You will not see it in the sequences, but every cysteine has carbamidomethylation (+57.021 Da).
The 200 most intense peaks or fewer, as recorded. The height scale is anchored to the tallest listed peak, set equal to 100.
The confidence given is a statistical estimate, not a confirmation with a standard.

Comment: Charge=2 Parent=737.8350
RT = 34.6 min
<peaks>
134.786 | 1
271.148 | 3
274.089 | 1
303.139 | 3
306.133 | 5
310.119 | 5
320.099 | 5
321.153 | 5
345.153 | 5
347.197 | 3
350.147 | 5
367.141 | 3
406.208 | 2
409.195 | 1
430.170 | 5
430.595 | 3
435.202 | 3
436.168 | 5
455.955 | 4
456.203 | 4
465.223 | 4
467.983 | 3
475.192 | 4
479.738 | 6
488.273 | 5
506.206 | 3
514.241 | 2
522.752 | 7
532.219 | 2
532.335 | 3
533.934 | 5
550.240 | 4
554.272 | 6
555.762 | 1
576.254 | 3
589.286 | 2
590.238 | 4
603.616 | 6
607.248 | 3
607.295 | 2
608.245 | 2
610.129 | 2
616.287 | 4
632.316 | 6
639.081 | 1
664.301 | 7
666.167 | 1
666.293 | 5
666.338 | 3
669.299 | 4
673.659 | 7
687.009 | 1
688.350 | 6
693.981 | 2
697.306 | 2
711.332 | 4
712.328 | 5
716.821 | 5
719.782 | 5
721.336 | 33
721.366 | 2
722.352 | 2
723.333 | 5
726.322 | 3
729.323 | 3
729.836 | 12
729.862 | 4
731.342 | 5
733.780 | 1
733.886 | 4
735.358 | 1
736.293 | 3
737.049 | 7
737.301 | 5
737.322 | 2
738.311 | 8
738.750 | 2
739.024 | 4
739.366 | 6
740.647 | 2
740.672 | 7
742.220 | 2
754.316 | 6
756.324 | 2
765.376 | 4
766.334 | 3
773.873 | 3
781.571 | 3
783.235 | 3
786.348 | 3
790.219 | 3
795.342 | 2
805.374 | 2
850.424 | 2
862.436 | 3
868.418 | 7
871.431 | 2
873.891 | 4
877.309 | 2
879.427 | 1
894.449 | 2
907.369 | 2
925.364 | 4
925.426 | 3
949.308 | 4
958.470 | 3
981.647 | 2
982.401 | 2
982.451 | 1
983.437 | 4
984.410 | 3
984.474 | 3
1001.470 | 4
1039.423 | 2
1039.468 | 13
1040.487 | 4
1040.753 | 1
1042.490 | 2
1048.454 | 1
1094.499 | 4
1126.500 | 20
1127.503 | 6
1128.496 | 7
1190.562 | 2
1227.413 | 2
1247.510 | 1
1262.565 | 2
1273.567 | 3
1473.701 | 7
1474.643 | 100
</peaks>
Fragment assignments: 607.295 y7, 721.336 y9, 925.426 y11, 982.451 y12, 1039.468 y13, 1126.500 y14, 1273.567 y15, 607.248 b8, 754.316 b9, 982.401 b13, 475.192 b6-H2O, 532.219 b7-H2O, 907.369 b12-H2O, 726.322 a9, 1474.643 p, 1127.503 y14 iso1
Likeliest peptide: GSGFSGGGFGGGGFGGGR (very likely, 90%)
Modified residues: none | Elemental formula: C63H87N21O21 | Calculated monoisotopic mass: 1473.6385 Da | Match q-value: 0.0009 | Precursor neutral mass: 1473.655 Da | Residues whose order the peaks leave open: G1-G3, F14-R18

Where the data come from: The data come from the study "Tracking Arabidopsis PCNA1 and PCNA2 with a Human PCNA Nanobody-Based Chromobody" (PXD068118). In terms of species, the sample is from Arabidopsis thaliana. Conditions of this sample: material: flower buds; genotype: pPCNA1-PCNA1-TagRFP expressing; treatment: pull-down with RFP-Trap; extract: formaldehyde cross-linked RFP-Trap immunoprecipitate. Enzyme: trypsin. MS/MS acquired on timsTOF Pro 2.